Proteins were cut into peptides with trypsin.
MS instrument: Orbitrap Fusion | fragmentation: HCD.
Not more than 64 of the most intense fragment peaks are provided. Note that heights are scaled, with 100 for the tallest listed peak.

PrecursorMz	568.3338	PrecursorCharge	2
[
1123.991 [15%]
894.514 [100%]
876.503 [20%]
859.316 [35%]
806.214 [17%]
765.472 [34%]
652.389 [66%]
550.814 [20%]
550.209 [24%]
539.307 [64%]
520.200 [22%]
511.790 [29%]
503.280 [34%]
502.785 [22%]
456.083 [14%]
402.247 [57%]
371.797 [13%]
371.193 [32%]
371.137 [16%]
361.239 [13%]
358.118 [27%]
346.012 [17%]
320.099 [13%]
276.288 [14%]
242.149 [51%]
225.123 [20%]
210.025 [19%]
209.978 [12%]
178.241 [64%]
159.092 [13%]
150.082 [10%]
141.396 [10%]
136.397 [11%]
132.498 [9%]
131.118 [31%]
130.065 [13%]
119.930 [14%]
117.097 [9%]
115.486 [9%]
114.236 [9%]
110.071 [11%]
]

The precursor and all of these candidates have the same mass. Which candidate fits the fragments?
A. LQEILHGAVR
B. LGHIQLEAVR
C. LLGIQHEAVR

A (LQEILHGAVR).

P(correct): 99%
Explained peaks: 894.514 [y8] | 652.389 [y6] | 539.307 [y5] | 402.247 [y4] | 242.149 [b2] | 503.280 [y9-NH3++] | 765.472 [y7] | 371.193 [b3] | 511.790 [y9++] | 502.785 [y9-H2O++] | 876.503 [y8-H2O] | 225.123 [b2-NH3] | 110.071 [imm H]